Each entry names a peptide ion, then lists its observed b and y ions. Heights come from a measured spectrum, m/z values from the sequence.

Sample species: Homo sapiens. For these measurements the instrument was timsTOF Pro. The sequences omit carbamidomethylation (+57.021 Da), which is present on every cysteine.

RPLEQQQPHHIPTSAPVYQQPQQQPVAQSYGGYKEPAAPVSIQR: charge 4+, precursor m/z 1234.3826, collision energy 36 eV
626.321 92 b10 2+
682.863 19 b11 2+
752.405 48 b6
770.452 63 y7
860.948 60 b15 2+
880.464 52 b7
1104.569 100 b19 2+
1168.598 77 b20 2+
1300.167 96 y24 2+

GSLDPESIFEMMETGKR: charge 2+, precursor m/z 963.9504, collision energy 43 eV
258.145 62 b3
360.235 84 y3
373.172 44 b4
461.283 77 y4
470.225 100 b5
590.326 67 y5
599.267 15 b6
686.299 41 b7
721.366 32 y6
799.383 34 b8
852.407 71 y7
946.452 16 b9
981.449 25 y8
1075.494 13 b10
1128.518 34 y9
1241.602 73 y10
1328.634 59 y11
1466.618 13 b13
1669.756 13 y14

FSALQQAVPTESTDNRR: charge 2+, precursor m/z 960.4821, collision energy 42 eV
306.145 100 b3
331.220 41 y2
445.263 78 y3
547.287 69 b5
675.346 25 b6
746.383 34 b7
748.370 27 y6
845.452 55 b8
877.412 65 y7
942.504 46 b9
1043.552 27 b10
1075.513 38 y9
1174.581 23 y10
1259.627 23 b12

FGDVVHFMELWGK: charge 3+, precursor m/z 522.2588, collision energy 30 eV
204.134 47 y2
320.124 51 b3
390.214 20 y3
467.218 18 b8 2+
503.298 55 y4
518.261 9 b5
524.258 45 y8 2+
573.792 47 y9 2+
588.281 52 b10 2+
623.326 44 y10 2+
632.340 48 y5
655.320 100 b6
680.840 11 y11 2+
681.321 8 b11 2+
709.350 35 y12 2+
763.381 59 y6
910.449 40 y7
933.429 22 b8
1047.508 18 y8
1146.576 20 y9

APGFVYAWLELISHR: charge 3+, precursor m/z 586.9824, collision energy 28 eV
226.119 23 b3
312.178 17 y2
313.193 46 y5 2+
373.187 47 b4
399.210 100 y3
434.256 33 y7 2+
472.255 29 b5
512.294 34 y4
527.296 17 y8 2+
625.378 61 y5
635.319 43 b6
644.346 22 y10 2+
706.356 26 b7
754.421 40 y6
795.925 19 y13 2+
844.451 17 y14 2+
867.505 34 y7
892.435 7 b8
1005.519 34 b9
1124.621 7 y9
1134.562 8 b10
1287.684 24 y10